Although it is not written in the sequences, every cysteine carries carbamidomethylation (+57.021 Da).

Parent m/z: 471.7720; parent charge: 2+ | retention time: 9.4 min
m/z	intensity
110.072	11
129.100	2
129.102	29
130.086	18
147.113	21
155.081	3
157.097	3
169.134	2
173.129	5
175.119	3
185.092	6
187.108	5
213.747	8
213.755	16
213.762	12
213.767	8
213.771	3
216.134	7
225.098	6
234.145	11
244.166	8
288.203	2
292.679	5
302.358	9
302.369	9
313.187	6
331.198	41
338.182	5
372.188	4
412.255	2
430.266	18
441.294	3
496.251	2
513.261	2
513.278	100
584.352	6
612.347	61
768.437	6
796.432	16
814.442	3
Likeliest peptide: RLQDVPSK (confidence 0.99)
PTMs: none; Matched intensity: 72%; Backbone bonds with an ion: 4 of 7; Observed mass: 941.529 Da
What each peak is:
129.102 → y1-H2O
130.086 → y1-NH3
147.113 → y1
157.097 → int(PS-CO)
185.092 → int(PS)
216.134 → y2-H2O
234.145 → y2
313.187 → y3-H2O
331.198 → y3
412.255 → y4-H2O
430.266 → y4
496.251 → b4-NH3
513.278 → b4
584.352 → a5
612.347 → b5
768.437 → a7
796.432 → b7

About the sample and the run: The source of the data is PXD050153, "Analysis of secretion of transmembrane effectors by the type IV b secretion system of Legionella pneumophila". The origin of the sample is Legionella pneumophila. Cleavage enzyme: trypsin. Mass spectrometer: Q Exactive. Fragmentation method: HCD.